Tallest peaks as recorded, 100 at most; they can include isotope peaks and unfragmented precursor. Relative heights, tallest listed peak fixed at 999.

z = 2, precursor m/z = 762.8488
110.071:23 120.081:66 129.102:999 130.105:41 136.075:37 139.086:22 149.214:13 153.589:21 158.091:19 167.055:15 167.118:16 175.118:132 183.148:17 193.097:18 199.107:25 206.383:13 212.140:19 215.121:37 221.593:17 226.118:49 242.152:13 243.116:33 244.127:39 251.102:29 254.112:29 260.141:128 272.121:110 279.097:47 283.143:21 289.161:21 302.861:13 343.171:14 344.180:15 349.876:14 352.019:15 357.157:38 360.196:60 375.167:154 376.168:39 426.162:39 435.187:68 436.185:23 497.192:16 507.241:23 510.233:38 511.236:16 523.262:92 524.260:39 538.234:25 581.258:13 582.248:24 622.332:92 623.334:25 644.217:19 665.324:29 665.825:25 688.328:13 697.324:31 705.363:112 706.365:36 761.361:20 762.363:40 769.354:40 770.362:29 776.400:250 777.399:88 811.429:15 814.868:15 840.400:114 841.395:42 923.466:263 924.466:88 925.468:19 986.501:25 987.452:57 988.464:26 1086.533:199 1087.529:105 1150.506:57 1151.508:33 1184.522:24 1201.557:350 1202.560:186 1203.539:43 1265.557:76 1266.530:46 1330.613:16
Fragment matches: 175.118 y1 +R; 289.161 y2 +N; 360.196 y3 +A; 523.262 y4 +Y; 622.332 y5 +V; 769.354 y6 +M(+15.99); 840.400 y7 +A; 987.452 y8 +F; 1265.557 y10 +DY; 697.324 y11++ +K; 260.141 b2 +MK; 375.167 b3 +D; 538.234 b4 +Y; 158.091 y1-NH3; 343.171 y3-NH3; 705.363 y6-CH4SO; 776.400 y7-CH4SO; 923.466 y8-CH4SO; 1086.533 y9-CH4SO; 1201.557 y10-CH4SO; 688.328 y11-H2O++; 243.116 b2-NH3; 357.157 b3-H2O; 510.233 a4; 426.162 internal-DYF; 120.081 imm. F; 136.075 imm. Y; 376.168 b3 M+1; 511.236 a4 M+1; 623.334 y5 M+1; 706.365 y6-CH4SO M+1; 770.362 y6 M+1; 777.399 y7-CH4SO M+1; 924.466 y8-CH4SO M+1; 925.468 y8-CH4SO M+2; 1087.529 y9-CH4SO M+1; 1202.560 y10-CH4SO M+1
ID: MKDYFAM(+15.99)VYANR
Reliability: secure
Could also be: n/a
PTMs: oxidation on M7
Elemental formula: C68H101N17O19S2
Calculated mass: 1523.6901 Da
Mass error: -4.6 ppm
Matched intensity: 57%
Backbone bonds with an ion: 11 of 11
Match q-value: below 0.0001
Neutral mass: 1523.683 Da

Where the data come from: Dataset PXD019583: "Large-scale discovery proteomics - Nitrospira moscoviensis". Sample from Nitrospira moscoviensis. Sample details: run type: fraction series; strain: M-1; genome: NZ_CP011801.1; material: cells; medium: NOB mineral salts medium with nitrite; setting: membrane bioreactor, steady state; extract: soluble protein fraction, high pH reversed-phase fractionated; fraction: high pH fraction 6. The digestion used trypsin. The instrument was Q Exactive.